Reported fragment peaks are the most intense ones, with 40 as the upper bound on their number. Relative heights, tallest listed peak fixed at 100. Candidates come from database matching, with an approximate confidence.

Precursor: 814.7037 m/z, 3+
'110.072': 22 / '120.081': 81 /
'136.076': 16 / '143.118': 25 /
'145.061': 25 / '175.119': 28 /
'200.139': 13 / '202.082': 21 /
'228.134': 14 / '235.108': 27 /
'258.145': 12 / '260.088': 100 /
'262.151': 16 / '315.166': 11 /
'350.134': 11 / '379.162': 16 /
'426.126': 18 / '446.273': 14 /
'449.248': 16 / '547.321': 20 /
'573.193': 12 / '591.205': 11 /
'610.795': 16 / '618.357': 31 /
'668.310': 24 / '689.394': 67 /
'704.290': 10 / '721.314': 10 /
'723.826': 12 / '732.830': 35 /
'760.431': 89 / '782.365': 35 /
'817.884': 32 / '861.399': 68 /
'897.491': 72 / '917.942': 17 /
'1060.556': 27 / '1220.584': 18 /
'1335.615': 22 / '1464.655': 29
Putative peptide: SGDFSNLSAVEDC[Carbamidomethyl]YHAAATAISR
Confidence in the match: 0.99
Precursor error: -1.0 ppm
Matched intensity: 94%
Bond coverage: 18 of 22
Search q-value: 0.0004
Stretches of unproven order: S1-G2, F4-N6, A20-I21
Fragment assignments: 260.088 (b3), 760.431 (y8), 120.081 (F immonium), 897.491 (y9), 861.399 (y16²⁺), 689.394 (y7), 782.365 (y14²⁺), 732.830 (y13²⁺), 817.884 (y15²⁺), 618.357 (y6), 1464.655 (y13), 175.119 (y1), 1060.556 (y10), 235.108 (internal-FS), 145.061 (b2), 668.310 (y12²⁺), 110.072 (H immonium), 1335.615 (y12), 202.082 (internal-SN), 547.321 (y5), 1220.584 (y11), 917.942 (y17²⁺), 136.076 (Y immonium), 449.248 (y9²⁺), 610.795 (y11²⁺), 262.151 (y2), 446.273 (y4), 228.134 (internal-NL), 200.139 (internal-NL-CO), 723.826 (y13-H2O²⁺), 258.145 (internal-SAV), 315.166 (internal-SNL), 350.134 (internal-DFS), 591.205 (b6-NH3), 704.290 (b7-NH3), 721.314 (b7)

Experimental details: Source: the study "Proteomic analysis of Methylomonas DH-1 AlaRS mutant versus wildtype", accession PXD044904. Organism(s): Methylomonas sp. Sample details: strain: DH-1; material: cells; medium: nitrate mineral salts medium with 20% methane. The digesting enzyme was trypsin. The instrument was Q Exactive Plus, and the fragmentation method was HCD.